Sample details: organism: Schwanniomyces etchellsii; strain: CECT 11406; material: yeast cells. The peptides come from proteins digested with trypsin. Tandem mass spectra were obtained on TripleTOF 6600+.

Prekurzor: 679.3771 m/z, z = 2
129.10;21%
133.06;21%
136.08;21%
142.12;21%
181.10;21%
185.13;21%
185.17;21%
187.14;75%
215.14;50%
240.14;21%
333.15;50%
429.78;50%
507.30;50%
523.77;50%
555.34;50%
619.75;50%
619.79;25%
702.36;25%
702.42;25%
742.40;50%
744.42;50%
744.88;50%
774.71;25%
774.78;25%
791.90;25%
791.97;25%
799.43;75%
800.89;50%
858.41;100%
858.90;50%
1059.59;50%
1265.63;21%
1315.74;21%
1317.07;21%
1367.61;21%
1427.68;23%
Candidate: IANFLGAGLPDAAK
How sure: 90%
Mods: none | Elemental formula: C62H100N16O18 | Theoretical neutral mass: 1356.7402 Da | Precursor mass error: -0.4 ppm | Intensity explained: 18% | Backbone bonds with an ion: 5 of 13 | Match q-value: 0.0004 | Observed mass: 1356.740 Da
Peak annotations:
- b2, 185.13
- y8, 742.40
- b8, 744.42
- y9, 799.43
- y11, 1059.59